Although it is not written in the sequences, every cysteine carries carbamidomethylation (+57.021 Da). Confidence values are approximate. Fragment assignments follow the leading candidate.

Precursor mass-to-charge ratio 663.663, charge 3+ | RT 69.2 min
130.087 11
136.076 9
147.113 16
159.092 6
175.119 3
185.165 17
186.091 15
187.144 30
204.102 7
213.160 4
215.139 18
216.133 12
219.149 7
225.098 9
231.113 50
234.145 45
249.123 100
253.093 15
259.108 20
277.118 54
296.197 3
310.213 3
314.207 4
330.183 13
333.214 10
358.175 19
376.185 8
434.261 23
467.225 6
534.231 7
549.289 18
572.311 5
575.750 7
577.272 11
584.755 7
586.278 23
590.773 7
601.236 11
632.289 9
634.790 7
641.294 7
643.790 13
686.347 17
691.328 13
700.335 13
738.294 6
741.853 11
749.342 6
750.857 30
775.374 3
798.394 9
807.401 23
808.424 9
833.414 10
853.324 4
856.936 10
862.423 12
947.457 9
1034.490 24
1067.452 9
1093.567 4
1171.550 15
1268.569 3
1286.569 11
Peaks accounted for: y1 +K (147.11), y2 +S (234.15), y3 +V (333.21), y4 +T (434.26), y5 +D (549.29), y6 +H (686.35), y7 +F (833.41), y8 +N (947.46), y9 +S (1034.49), y10 +H (1171.55), y10^2 (586.28), y11 +D (1286.57), y11^2 (643.79), y12^2 +L (700.34), y13^2 +T (750.86), y14^2 +L (807.40), y15^2 +V (856.94), b2 +EF (277.12), b3 +V (376.19), y1-NH3 (130.09), y2-H2O (216.13), y10-H2O^2 (577.27), y11-H2O (1268.57), y11-H2O^2 (634.79), y12-H2O^2 (691.33), y13-H2O^2 (741.85), y14-H2O^2 (798.39), b2-H2O (259.11), b3-H2O (358.18), b5-H2O (572.31), a2 (249.12), internal VL-CO (185.17), internal LT-CO (187.14), internal VL (213.16), internal LT (215.14), internal HS (225.10), internal DH (253.09), internal VLT-H2O (296.20), internal VLT (314.21), internal TLDH (467.23)
Plausible peptides:
#1 EFVLTLDHSNFHDTVSK - 99%
Formula: C89H133N23O29 | Monoisotopic mass: 1987.9640 Da | Cleavages seen: 15 of 16 | Source protein: Protein disulfide-isomerase (KK1_003181, A0A151SQ13) | Position in protein: 46-62 | Observed mass: 1987.967 Da

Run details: The sample under study is from Cajanus cajan. Experimental condition: material: leaf. The digest was prepared with trypsin. The instrument was Q Exactive HF.